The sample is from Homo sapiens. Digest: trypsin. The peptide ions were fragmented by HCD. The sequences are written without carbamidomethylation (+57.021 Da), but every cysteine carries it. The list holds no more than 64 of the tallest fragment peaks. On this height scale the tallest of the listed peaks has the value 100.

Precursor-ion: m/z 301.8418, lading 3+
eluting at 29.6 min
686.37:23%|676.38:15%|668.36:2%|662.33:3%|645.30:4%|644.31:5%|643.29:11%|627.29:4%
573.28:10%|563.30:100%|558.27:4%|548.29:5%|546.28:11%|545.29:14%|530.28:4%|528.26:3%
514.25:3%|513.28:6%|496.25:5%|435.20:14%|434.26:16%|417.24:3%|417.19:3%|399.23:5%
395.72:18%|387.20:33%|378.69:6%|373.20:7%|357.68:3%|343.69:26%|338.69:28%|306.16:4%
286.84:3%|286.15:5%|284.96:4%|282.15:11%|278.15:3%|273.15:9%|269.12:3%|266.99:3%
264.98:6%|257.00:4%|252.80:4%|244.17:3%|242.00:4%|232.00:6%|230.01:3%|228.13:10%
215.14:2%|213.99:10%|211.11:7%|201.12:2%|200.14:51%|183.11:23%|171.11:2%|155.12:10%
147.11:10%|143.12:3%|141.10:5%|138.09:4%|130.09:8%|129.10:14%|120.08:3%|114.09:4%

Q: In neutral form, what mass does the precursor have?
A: 902.504 Da, where the mass equals 3 times (m/z − 1.00728).

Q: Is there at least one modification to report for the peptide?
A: None to report.

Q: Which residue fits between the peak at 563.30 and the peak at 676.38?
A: Difference 113.08, in line with leucine or isoleucine (L/I) (residue mass 113.08).

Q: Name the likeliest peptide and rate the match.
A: LNIERMK
Est. probability: 99%
Could also be: none found

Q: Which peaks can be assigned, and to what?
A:
ion	m/z
y_4	563.30
a_2	200.14
y_6-NH3^2	387.20
y_5^2	338.69
y_6^2	395.72
y_3	434.26
y_5	676.38
y_4-H2O	545.29
y_1-H2O	129.10
y_4^2	282.15
b_2	228.13
y_1	147.11
y_4-H2O^2	273.15
y_1-NH3	130.09
b_2-NH3	211.11
int(NIER)	513.28
int(ER)	286.15
int(IER)	399.23
int(IERM)	530.28
y_2	278.15
int(ERM)	417.19

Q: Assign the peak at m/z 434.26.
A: For m/z 434.26, the assignment is y_3: the last 3 residues (RMK), charge 1+.